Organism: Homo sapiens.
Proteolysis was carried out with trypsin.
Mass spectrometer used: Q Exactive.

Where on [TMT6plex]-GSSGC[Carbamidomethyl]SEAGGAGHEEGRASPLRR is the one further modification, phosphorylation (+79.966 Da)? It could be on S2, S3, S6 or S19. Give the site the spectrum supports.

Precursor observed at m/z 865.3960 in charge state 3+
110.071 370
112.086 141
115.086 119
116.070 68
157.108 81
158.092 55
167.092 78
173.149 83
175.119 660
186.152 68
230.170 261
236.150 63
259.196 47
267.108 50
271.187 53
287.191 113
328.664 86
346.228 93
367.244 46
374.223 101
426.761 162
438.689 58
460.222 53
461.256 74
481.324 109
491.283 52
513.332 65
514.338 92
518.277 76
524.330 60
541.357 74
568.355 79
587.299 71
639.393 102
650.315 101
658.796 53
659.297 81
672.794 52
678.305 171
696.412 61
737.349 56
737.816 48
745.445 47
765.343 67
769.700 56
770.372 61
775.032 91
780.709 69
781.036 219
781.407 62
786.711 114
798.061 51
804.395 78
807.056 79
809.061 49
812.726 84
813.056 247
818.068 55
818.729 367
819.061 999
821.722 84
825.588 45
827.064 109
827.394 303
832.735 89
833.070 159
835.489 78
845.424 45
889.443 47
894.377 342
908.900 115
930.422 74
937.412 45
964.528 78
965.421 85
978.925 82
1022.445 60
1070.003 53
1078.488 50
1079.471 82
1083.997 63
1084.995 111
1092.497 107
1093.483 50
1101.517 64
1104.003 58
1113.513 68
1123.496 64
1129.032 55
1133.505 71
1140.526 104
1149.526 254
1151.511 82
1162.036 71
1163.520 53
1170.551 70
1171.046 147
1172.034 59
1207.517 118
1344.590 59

Evidence: b7 at 894.377, b8 at 965.421 and b12 at 1207.517. Fits S19. Does not fit S6. The modification must be on S19, not on S3, to fit b5 at 678.305, b7 at 894.377 and b12 at 1207.517. b5 at 678.305, b7 at 894.377 and b12 at 1207.517 will fit S19 but will not fit S2. It is on S19, making the peptide [TMT6plex]-GSSGC[Carbamidomethyl]SEAGGAGHEEGRAS[Phospho]PLRR.

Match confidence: 99%
Fragment annotation:
175.119 y1
110.071 immonium H
894.377 b7
230.170 intact tag
678.305 b5
833.070 precursor-H3PO4³⁺ 13C
112.086 immonium R-NH3
1207.517 b12
287.191 b1
374.223 b2
650.315 a5
346.228 a2
832.735 precursor-H3PO4³⁺
965.421 b8
1079.471 b10
157.108 y1-H2O
518.277 b4
541.357 y4
461.256 b3
765.343 b6
1123.496 b21-H2O²⁺
524.330 y4-NH3
1022.445 b9
1344.590 b13
737.349 a6
158.092 y1-NH3
271.187 y4²⁺
672.794 b13²⁺
259.196 a1
367.244 internal-PLR